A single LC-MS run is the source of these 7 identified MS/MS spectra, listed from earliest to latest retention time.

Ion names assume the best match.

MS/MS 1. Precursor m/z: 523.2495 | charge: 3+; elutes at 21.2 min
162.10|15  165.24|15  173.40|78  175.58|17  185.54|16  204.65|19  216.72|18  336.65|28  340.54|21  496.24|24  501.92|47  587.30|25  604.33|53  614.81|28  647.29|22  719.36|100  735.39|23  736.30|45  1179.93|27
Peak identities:
604.33  y5
719.36  y6 +D
736.30  b6
587.30  y5-NH3
501.92  p-CH4SO³⁺
Top hit: M[Oxidation]KPTDM[Oxidation]LDQESLK - fairly high, 90%

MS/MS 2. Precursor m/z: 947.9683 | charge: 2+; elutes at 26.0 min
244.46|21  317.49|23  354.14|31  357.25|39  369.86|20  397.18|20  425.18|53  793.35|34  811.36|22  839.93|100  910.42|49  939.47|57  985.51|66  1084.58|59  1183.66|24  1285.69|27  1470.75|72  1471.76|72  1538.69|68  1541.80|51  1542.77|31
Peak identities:
357.25  y3 +PIK
985.51  y9
1084.58  y10 +V
1470.75  y14
1541.80  y15 +A
839.93  y16²⁺ +H
354.14  b3 +SEH
425.18  b4 +A
811.36  b8
910.42  b9 +V
1538.69  b15
793.35  b8-H2O
397.18  a4
939.47  p-NH3²⁺
1471.76  y14 isotope
Top hit: SEHAGETVVGFTHADPIK - fairly high, 90%

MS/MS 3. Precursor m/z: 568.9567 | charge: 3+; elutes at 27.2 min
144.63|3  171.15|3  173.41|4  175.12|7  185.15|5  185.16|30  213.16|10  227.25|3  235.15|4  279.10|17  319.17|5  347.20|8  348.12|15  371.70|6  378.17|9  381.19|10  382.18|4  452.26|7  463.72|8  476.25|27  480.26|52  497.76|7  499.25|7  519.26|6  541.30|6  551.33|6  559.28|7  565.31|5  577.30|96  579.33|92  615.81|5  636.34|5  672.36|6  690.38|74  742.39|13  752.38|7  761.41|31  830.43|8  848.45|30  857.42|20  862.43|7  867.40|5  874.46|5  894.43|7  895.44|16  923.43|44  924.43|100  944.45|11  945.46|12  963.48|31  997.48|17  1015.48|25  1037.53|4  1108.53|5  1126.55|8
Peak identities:
175.12  y1 +R
347.20  y3 +TA
476.25  y4 +E
577.30  y5 +T
690.38  y6 +L
761.41  y7 +A
848.45  y8 +S
963.48  y9 +D
381.19  b4
480.26  b5 +V
579.33  b6 +V
742.39  b7 +Y
371.70  b7²⁺
857.42  b8 +D
944.45  b9 +S
1015.48  b10 +A
559.28  y5-H2O
672.36  y6-H2O
945.46  y9-H2O
1108.53  y10-H2O
463.72  b9-H2O²⁺
997.48  b10-H2O
499.25  b10-H2O²⁺
452.26  a5
551.33  a6
279.10  internal YD
378.17  internal VYD
Top hit: HGSVVVYDSALTETAR - high, 99%

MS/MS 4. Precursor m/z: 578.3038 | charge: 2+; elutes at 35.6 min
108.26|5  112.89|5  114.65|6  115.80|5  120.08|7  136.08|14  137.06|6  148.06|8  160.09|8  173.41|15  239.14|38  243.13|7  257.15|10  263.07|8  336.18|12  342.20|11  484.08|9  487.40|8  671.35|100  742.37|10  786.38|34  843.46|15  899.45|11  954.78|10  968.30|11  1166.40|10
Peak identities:
671.35  y6
336.18  y6²⁺
786.38  y7 +D
899.45  y8 +L
257.15  b2 +[Acetyl]-TL
239.14  b2-H2O
342.20  internal LLD
Top hit: [Acetyl]-TLLDPGDVQR - fairly high, 90%

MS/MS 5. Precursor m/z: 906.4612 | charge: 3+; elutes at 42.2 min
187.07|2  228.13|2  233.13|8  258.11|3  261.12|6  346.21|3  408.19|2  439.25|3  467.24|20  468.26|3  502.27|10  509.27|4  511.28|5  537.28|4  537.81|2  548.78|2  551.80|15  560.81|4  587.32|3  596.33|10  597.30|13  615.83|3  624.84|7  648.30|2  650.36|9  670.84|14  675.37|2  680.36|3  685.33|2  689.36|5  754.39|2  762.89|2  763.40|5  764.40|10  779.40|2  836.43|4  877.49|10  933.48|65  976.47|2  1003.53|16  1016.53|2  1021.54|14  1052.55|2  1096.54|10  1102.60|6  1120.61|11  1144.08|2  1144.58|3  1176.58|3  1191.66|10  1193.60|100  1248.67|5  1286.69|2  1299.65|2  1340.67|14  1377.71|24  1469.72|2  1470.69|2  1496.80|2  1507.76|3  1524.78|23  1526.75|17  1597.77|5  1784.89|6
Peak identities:
346.21  y4
509.27  y5 +Y
779.40  y8 +GNV
836.43  y9 +G
933.48  y10 +P
467.24  y10²⁺
1096.54  y11 +Y
548.78  y11²⁺
1193.60  y12 +P
597.30  y12²⁺
1340.67  y13 +F
670.84  y13²⁺
1469.72  y14 +E
1597.77  y16 +AG
537.28  b5
650.36  b6 +I
764.40  b7 +N
877.49  b8 +L
439.25  b8²⁺
1021.54  b10 +GS
511.28  b10²⁺
1120.61  b11 +V
560.81  b11²⁺
1191.66  b12 +A
596.33  b12²⁺
1248.67  b13 +G
624.84  b13²⁺
1377.71  b14 +E
689.36  b14²⁺
1524.78  b15 +F
762.89  b15²⁺
1784.89  b17 +PY
1003.53  b10-H2O
502.27  b10-H2O²⁺
1102.60  b11-H2O
551.80  b11-H2O²⁺
587.32  b12-H2O²⁺
615.83  b13-H2O²⁺
680.36  b14-H2O²⁺
1507.76  b15-NH3
754.39  b15-NH3²⁺
187.07  internal GE
228.13  internal IN
233.13  internal PY-CO
258.11  internal AGE
261.12  internal PY
408.19  internal FPY
Top hit: HQGTIINLGSVAGEFPYPGGNVYGAAK - high, 99%

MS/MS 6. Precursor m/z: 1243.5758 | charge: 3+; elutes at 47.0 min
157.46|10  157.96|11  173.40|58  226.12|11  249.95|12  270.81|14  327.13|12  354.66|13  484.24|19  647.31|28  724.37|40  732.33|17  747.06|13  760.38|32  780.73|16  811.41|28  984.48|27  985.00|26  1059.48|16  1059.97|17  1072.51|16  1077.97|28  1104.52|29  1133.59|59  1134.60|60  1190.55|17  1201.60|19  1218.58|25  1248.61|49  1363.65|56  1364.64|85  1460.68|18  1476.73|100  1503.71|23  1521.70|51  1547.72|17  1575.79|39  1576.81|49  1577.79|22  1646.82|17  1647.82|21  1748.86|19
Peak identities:
484.24  y4
647.31  y5 +Y
760.38  y6 +L
1133.59  y9 +PYI
1248.61  y10 +D
1363.65  y11 +D
1476.73  y12 +L
1575.79  y13 +V
1646.82  y14 +A
1104.52  y19²⁺
724.37  b6
811.41  b7 +S
1218.58  b10 +PYF
1521.70  b13 +STD
1503.71  b13-H2O
1134.60  y9 isotope
1364.64  y11 isotope
1576.81  y13 isotope
1647.82  y14 isotope
Top hit: FDKGYISPYFSTDPESM[Oxidation]TAVLDDPYILYYSSK - fairly high, 90%

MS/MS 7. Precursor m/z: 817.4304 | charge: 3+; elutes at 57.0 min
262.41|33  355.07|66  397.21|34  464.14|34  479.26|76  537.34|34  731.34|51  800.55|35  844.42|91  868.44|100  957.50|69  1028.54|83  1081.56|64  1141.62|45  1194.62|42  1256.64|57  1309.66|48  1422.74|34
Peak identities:
397.21  y3 +YSK
868.44  y8
1081.56  y10 +NV
1194.62  y11 +I
1309.66  y12 +D
1422.74  y13 +L
731.34  b7
844.42  b8 +I
957.50  b9 +I
479.26  b9²⁺
1028.54  b10 +A
1141.62  b11 +L
1256.64  b12 +D
Top hit: RAESTGEIIALDINVGDTVVYSK - fairly high, 90%

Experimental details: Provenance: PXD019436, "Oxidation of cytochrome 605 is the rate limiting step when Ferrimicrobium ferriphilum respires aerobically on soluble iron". Organism of origin: Ferrimicrobium acidiphilum DSM 19497. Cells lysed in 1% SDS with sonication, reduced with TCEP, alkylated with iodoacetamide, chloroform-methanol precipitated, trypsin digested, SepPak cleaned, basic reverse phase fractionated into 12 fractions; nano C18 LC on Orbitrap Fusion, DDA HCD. The protease used was trypsin. These are HCD spectra acquired on Orbitrap Fusion.